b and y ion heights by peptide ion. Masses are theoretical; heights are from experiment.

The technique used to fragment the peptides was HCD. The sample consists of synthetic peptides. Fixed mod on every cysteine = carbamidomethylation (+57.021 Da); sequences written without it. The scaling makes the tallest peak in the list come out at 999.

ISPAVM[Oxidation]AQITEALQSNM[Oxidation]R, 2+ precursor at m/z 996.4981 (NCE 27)
175.119 20 y1
201.123 10 b2
369.213 60 b4
436.197 30 y3
468.282 70 b5
523.229 120 y4
615.317 50 b6
651.288 110 y5
686.354 40 b7
762.861 10 y13^2+
764.372 90 y6
812.395 20 y14^2+
814.413 70 b8
835.409 120 y7
896.440 999 y16^2+
927.497 70 b9
939.956 60 y17^2+
1065.499 280 y9
1157.587 10 b11
1178.583 160 y10
1228.624 30 b12
1306.642 130 y11
1341.708 20 b13
1377.679 150 y12
1524.714 140 y13
1623.783 30 y14

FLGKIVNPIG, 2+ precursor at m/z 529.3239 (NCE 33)
189.123 30 y2
261.160 140 b2
286.176 140 y3
318.181 10 b3
386.739 120 b7^2+
400.219 40 y4
435.266 70 b8^2+
446.276 50 b4
559.360 70 b5
658.429 80 b6
772.472 999 b7
797.488 120 y8
869.524 10 b8
910.572 20 y9

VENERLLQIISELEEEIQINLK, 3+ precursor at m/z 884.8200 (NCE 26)
147.113 237 y1
229.118 53 b2
260.197 237 y2
374.240 683 y3
487.324 500 y4
491.769 526 b8^2+
548.311 789 b9^2+
604.854 289 b10^2+
615.382 579 y5
648.370 289 b11^2+
712.891 210 b12^2+
728.466 394 y6
769.433 131 b13^2+
833.954 105 b14^2+
854.473 289 b7
857.509 447 y7
898.475 131 b15^2+
962.997 394 b16^2+
982.532 710 b8
986.552 789 y8
1019.539 79 b17^2+
1083.568 79 b18^2+
1095.616 789 b9
1115.594 999 y9
1140.110 79 b19^2+
1197.132 53 b20^2+
1208.700 605 b10
1212.671 53 y20^2+
1228.678 368 y10
1253.674 79 b21^2+
1295.732 158 b11
1357.721 158 y11
1424.774 342 b12
1444.753 579 y12
1537.858 105 b13
1557.837 105 y13

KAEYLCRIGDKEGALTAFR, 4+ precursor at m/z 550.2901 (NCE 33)
175.119 240 y1
200.139 60 b2
247.640 40 y4^2+
304.182 40 y5^2+
322.187 140 y2
329.182 40 b3
393.224 400 y3
461.234 40 b7^2+
488.582 40 b12^3+
492.245 40 b4
494.272 999 y4
496.780 80 y9^2+
507.589 30 b13^3+
517.776 20 b8^2+
531.268 50 b14^3+
531.944 40 y14^3+
546.287 629 b9^2+
554.293 130 y10^2+
568.963 20 b15^3+
569.638 50 y15^3+
582.804 40 y11^2+
603.800 170 b10^2+
605.329 30 b5
607.356 420 y5
623.993 130 y16^3+
639.346 40 y12^2+
667.007 180 y17^3+
667.848 100 b11^2+
675.347 20 b18^3+
678.393 110 y6
690.686 380 y18^3+
717.397 40 y13^2+
732.369 70 b12^2+
735.415 340 y7
760.880 30 b13^2+
796.398 60 b14^2+
797.412 120 y14^2+
853.954 90 y15^2+
864.457 100 y8
935.486 110 y16^2+
992.552 10 y9
1206.594 10 b10

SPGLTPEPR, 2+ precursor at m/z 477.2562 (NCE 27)
175.119 20 y1
185.092 270 b2
242.114 410 b3
249.637 40 y4^2+
272.172 559 y2
300.161 50 y5^2+
355.198 220 b4
401.214 20 y3
433.740 799 y8^2+
456.245 200 b5
498.267 999 y4
599.315 809 y5
682.341 60 b7
712.399 150 y6
769.420 579 y7
866.473 20 y8

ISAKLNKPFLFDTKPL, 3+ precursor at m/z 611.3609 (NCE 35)
132.102 30 y1
201.123 90 b2
229.155 999 y2
357.250 30 y3
400.255 80 b4
458.297 40 y4
513.340 50 b5
539.303 10 y9^2+
573.324 30 y5
603.350 10 y10^2+
627.382 30 b6
660.372 10 y11^2+
687.893 40 b12^2+
716.914 20 y12^2+
720.393 40 y6
755.477 30 b7
802.464 20 b14^2+
833.477 20 y7
980.545 10 y8
999.599 40 b9
1077.598 30 y9
1112.683 10 b10
1205.693 20 y10

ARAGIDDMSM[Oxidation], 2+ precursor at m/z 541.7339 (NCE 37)
166.053 929 y1
228.146 20 b2
253.085 330 y2
350.175 40 b7^2+
356.204 30 b4
469.288 30 b5
584.315 210 b6
699.342 999 b7
830.383 140 b8
917.415 60 b9